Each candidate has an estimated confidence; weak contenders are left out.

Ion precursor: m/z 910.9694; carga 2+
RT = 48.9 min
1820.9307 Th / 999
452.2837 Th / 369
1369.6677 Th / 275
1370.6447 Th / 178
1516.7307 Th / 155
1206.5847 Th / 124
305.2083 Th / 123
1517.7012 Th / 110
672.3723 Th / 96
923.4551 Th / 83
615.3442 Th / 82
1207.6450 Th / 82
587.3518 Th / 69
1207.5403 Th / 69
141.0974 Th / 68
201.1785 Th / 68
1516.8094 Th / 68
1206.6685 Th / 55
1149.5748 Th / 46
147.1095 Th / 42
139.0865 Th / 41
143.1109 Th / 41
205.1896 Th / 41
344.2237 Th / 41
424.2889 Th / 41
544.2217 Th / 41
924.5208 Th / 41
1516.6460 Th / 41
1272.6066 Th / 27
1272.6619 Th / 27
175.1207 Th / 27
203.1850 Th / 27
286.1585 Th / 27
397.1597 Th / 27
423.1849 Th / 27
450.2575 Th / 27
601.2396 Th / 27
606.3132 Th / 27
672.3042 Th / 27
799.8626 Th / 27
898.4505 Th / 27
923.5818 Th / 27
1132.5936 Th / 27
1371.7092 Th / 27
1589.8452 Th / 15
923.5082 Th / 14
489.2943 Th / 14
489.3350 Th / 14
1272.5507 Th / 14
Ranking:
#1 [+304.2054]-FYGPEGPYGVFAGR	confident, 99%
Chemical formula: C80[13C]7H121N20[15N]O22 | Precursor mass error: +2.3 ppm | Source protein: Membrane-associated progesterone receptor component 1 (PGRMC1, O00264) | Organism: Homo sapiens | Stretches of unproven order: P4-E5, G6-G9, F11-G13
Peak identities:
1820.9307 Th / 999 "p"
452.2837 Th / 369 "b1"
1369.6677 Th / 275 "y13"
1370.6447 Th / 178 "unknown"
1516.7307 Th / 155 "unknown"
1206.5847 Th / 124 "y12"
305.2083 Th / 123 "unknown"
1517.7012 Th / 110 "unknown"
672.3723 Th / 96 "b3"
923.4551 Th / 83 "y9"
615.3442 Th / 82 "b2"
1207.6450 Th / 82 "unknown"
587.3518 Th / 69 "a2"
1207.5403 Th / 69 "unknown"
141.0974 Th / 68 "unknown"
201.1785 Th / 68 "unknown"
1516.8094 Th / 68 "unknown"
1206.6685 Th / 55 "unknown"
1149.5748 Th / 46 "y11"
147.1095 Th / 42 "unknown"
139.0865 Th / 41 "unknown"
143.1109 Th / 41 "unknown"
205.1896 Th / 41 "unknown"
344.2237 Th / 41 "unknown"
424.2889 Th / 41 "a1"
544.2217 Th / 41 "unknown"
924.5208 Th / 41 "unknown"
1516.6460 Th / 41 "unknown"
1272.6066 Th / 27 "b9"
1272.6619 Th / 27 "unknown"
175.1207 Th / 27 "y1"
203.1850 Th / 27 "unknown"
286.1585 Th / 27 "unknown"
397.1597 Th / 27 "unknown"
423.1849 Th / 27 "unknown"
450.2575 Th / 27 "unknown"
601.2396 Th / 27 "unknown"
606.3132 Th / 27 "unknown"
672.3042 Th / 27 "unknown"
799.8626 Th / 27 "unknown"
898.4505 Th / 27 "b5"
923.5818 Th / 27 "unknown"
1132.5936 Th / 27 "unknown"
1371.7092 Th / 27 "b10"
1589.8452 Th / 15 "unknown"
923.5082 Th / 14 "unknown"
489.2943 Th / 14 "unknown"
489.3350 Th / 14 "unknown"
1272.5507 Th / 14 "unknown"

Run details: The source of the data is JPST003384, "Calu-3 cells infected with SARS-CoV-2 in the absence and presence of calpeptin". Origin (species): Homo sapiens. The sample: strain: Calu-3; material: cells. Digestion of the proteins employed trypsin. The peptides were measured on TripleTOF 5600.